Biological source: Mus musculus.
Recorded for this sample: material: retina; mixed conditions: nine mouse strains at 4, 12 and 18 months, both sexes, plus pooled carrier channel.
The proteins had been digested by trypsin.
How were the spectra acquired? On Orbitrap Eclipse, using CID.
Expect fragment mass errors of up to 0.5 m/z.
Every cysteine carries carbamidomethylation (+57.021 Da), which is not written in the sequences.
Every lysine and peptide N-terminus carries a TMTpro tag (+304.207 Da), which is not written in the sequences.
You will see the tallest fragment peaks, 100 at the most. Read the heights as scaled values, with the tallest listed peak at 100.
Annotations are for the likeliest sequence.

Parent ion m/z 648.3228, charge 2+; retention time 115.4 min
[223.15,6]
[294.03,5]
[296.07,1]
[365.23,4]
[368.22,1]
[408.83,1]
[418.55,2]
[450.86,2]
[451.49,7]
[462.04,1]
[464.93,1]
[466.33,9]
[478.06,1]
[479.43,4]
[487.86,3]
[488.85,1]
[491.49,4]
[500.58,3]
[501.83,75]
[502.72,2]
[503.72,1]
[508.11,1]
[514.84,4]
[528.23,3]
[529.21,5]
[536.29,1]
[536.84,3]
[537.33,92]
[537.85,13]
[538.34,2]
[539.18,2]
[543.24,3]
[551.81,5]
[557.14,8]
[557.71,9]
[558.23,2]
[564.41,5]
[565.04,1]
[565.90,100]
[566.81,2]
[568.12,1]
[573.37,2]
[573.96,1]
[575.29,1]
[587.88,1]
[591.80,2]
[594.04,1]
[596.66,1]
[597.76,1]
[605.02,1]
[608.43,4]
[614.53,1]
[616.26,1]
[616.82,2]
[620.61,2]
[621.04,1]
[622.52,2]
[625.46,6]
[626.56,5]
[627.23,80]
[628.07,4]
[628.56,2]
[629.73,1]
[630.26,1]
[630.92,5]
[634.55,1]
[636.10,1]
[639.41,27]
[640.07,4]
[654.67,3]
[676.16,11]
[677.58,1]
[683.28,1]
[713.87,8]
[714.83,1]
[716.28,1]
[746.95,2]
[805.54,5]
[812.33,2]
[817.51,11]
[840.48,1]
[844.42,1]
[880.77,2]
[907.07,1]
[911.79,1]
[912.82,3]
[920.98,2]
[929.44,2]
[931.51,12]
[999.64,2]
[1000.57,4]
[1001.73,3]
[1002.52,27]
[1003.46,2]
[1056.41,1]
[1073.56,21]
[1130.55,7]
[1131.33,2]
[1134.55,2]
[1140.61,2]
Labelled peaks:
223.15,y(2)
294.03,y(3)
365.23,y(4)
817.51,b(3)
931.51,b(4)
1002.52,b(5)
1073.56,b(6)
1130.55,b(7)
639.41,prec-H2O++
1003.46,b(5) iso1
Best hit: WYYNAAGF
Estimated confidence: 0.99
Formula: C58[13C]7H83N11[15N]2O15
Calculated mass: 1294.6307 Da
Precursor error: +0.3 ppm
Bond coverage: 5 of 7
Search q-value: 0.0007
Organism: Mus musculus
Neutral mass: 1294.631 Da
Peptide ends: one end was not made by the enzyme
Order taken from the database: W1-Y3